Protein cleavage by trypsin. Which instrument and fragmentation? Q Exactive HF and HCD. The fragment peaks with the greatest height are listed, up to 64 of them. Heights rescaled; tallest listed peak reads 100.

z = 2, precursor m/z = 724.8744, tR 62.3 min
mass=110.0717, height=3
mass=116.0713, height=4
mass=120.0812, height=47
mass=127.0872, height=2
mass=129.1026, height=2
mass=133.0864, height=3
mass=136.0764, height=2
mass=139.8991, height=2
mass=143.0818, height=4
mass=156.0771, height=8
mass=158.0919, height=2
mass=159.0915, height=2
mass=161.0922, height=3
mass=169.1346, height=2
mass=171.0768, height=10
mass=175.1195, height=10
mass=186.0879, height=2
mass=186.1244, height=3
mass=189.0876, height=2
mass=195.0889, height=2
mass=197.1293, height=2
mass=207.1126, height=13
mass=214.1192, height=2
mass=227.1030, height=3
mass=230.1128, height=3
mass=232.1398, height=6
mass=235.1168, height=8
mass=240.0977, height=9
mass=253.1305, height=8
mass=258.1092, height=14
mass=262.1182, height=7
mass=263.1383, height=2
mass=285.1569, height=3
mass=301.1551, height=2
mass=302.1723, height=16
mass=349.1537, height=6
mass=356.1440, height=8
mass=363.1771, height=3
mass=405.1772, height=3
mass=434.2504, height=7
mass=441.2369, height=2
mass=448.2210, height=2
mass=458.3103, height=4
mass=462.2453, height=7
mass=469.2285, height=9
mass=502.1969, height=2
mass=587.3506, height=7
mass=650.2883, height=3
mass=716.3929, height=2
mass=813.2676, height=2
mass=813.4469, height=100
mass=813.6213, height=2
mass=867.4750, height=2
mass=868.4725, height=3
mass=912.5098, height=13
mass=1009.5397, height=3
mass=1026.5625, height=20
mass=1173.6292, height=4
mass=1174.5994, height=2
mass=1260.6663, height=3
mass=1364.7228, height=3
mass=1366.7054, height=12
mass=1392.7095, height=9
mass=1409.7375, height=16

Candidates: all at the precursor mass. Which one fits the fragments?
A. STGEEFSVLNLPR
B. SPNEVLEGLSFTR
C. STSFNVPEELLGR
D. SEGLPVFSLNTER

Answer: C
Series b and y, matched ions: 3 for A, 1 for B, 11 for C and 1 for D.

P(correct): 99%
Peak labels:
y1	175.12
y2	232.14
y4	458.31
y5	587.35
y6	716.39
y7	813.45
y8	912.51
y9	1026.56
y10	1173.63
y11	1260.67
b2	189.09
y1-17	158.09
y9-17	1009.54
b2-18	171.08
b3-18	258.11
b4-18	405.18
a2	161.09
internal VP-28	169.13
internal NV-28	186.12
internal VP	197.13
internal NV	214.12
internal PE	227.10
internal FN	262.12
internal SFN	349.15
internal PEE	356.14
internal SFNV	448.22
internal PEEL	469.23
imm(F)	120.08